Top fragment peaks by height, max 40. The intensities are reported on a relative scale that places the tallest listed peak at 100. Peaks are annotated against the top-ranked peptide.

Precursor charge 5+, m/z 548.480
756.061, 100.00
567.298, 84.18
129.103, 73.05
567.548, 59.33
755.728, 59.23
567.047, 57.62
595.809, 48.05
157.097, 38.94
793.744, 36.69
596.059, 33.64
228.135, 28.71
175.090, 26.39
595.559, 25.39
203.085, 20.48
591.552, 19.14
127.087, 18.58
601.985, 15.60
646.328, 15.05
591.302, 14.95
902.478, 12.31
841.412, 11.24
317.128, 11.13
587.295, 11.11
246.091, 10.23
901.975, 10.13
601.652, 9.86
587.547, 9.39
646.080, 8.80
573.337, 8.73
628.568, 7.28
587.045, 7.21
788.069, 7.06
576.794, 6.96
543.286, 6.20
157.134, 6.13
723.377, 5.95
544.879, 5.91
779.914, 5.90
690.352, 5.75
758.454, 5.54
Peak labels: 573.337 y5 | 758.454 y7 | 779.914 y15^2 | 901.975 y17^2 | 601.652 y17^3 | 690.352 y19^3 | 723.377 y20^3 | 755.728 y21^3 | 793.744 y22^3 | 157.097 b2 | 228.135 b3 | 129.103 a2 | 544.879 p-17^5 | 317.128 internal AMN | 601.985 y17^3 iso1 | 756.061 y21^3 iso1 | 902.478 y17^2 iso1
Interpretation: GVAMNPVEHPFGGGNHQHIGKPSTIR via the M+1 peak (weak, 50%); alternatively GVAMN[Deamidated]PVEHPFGGGNHQHIGKPSTIR (very weak, 30%); alternatively GVAMNPVEHPFGGGN[Deamidated]HQHIGKPSTIR (very weak, 5%)
Species: Homo sapiens; Neutral mass: 2737.364 Da (M+1 peak)

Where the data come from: Species sampled: Homo sapiens. Digest: trypsin. Peptide fragmentation: HCD.